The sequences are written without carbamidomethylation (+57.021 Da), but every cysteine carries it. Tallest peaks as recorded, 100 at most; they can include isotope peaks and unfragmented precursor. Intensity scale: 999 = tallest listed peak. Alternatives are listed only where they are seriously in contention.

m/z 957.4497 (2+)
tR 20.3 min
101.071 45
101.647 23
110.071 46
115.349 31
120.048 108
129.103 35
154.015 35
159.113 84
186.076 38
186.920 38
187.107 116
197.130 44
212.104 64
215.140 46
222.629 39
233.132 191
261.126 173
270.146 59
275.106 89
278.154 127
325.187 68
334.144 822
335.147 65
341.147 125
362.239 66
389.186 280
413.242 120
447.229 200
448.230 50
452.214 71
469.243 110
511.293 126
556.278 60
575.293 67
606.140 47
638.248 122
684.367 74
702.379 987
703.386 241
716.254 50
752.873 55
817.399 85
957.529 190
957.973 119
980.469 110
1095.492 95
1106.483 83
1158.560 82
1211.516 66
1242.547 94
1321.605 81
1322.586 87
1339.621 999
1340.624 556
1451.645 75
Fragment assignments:
y11	1339.621
y6	702.379
b3	334.144
y11 13C	1340.624
internal M(ox)LQ	389.186
y6 13C	703.386
b4	447.229
internal M(ox)L-CO	233.132
internal M(ox)L	261.126
internal PNE	341.147
internal PFDYD	638.248
b2	187.107
y8	980.469
internal PNEK	469.243
y9	1095.492
y10	1242.547
y11-NH3	1322.586
y7	817.399
a2	159.113
y11-H2O	1321.605
y6-H2O	684.367
b5	575.293
y3	362.239
b3 13C	335.147
internal PN	212.104
b3-CH4SO	270.146
b4 13C	448.230
imm. Q	101.071
y1-H2O	129.103
Best hit: SVM(ox)LQPFDYDPNEKSK - 99%
Mods: oxidation on M3
Elemental formula: C84H128N20O29S
Mass error: -1.5 ppm
Bond coverage: 10 of 15
Termini: one end was not made by the enzyme

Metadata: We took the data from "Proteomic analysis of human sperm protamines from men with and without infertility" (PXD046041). The sample was taken from Homo sapiens. Sample conditions: material: sperm; extract: acid-extracted protamines, gel bands of protamine 1 and 2. The sample was digested using trypsin. Mass spectrometer used: Orbitrap Fusion Lumos.